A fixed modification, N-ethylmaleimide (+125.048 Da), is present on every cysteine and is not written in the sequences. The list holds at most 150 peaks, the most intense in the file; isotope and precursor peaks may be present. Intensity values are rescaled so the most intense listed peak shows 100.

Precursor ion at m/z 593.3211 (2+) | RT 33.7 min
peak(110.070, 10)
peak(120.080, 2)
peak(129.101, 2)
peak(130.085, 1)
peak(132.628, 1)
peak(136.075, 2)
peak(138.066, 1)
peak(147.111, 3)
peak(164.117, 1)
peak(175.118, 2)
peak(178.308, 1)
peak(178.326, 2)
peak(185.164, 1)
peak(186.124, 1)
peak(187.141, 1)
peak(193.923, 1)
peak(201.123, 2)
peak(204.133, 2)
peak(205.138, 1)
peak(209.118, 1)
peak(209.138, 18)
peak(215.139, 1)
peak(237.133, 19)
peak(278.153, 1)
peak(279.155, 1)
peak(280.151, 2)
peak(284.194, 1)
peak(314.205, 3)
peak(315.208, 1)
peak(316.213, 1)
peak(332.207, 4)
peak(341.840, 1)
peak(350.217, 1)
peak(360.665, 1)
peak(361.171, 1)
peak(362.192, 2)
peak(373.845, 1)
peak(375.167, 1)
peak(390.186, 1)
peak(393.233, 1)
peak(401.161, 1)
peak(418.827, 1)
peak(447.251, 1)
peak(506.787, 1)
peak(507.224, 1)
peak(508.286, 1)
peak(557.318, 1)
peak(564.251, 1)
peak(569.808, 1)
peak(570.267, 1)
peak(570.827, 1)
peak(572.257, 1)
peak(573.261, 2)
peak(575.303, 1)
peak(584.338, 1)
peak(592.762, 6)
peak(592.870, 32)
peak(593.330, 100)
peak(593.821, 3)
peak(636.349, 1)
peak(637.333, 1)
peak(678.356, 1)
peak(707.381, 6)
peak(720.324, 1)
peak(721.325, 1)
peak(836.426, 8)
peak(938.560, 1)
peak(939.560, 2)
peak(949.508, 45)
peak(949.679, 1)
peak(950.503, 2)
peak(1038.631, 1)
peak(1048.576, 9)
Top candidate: HVLEAQYAVR (99%)
Mods: none; Matched intensity: 38%; Bond coverage: 7 of 9; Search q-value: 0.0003; Order taken from the database: Y7-V9
Labelled peaks: Imm-H (110.070); Imm-Y (136.075); y1 (175.118); a2 (209.138); b2 (237.133); b3-H2O (332.207); b3 (350.217); y4 (508.286); y5 (636.349); b6 (678.356); y6 (707.381); y7 (836.426); y8 (949.508); y9 (1048.576)

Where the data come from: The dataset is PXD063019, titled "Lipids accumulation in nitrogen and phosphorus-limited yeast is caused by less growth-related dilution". The study covers Yarrowia lipolytica and Rhodotorula toruloides. Recorded for this sample: strain: IFO0880; material: cells; method: label-free data-dependent acquisition, Orbitrap Fusion Lumos. Digest: trypsin. The fragmentation method was HCD.